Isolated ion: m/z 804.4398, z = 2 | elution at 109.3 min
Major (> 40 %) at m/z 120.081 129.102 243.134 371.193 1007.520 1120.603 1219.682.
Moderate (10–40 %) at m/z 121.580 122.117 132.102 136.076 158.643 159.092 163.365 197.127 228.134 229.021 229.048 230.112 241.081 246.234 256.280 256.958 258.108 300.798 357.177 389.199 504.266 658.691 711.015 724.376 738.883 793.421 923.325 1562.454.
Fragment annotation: 1007.520 = b(9) | 1120.603 = b(10) | 120.081 = immonium F | 243.134 = y(2)-H2O | 1219.682 = b(11) | 371.193 = y(3)-H2O | 132.102 = y(1) | 793.421 = b(7) | 258.108 = internal-QE | 504.266 = b(9)^2 | 389.199 = y(3) | 228.134 = internal-VQ | 230.112 = internal-QE-CO | 738.883 = b(13)^2 | 357.177 = internal-VQE
Plausible peptides:
1) KSFLAM(+15.99)VVDIVQEL, 90%
Theoretical neutral mass: 1606.8640 Da
Precursor error: +0.6 ppm
Taxon: Homo sapiens
Observed mass: 1606.865 Da
Order not shown by the fragments: K1-V7, V8-D9, Q12-E13

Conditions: The sample analysed here came from Homo sapiens. Conditions of this sample: material: frontal cortex; clinical group: Alzheimer's disease. Digest: Lys-N. Spectra from Orbitrap Eclipse, fragmentation method HCD.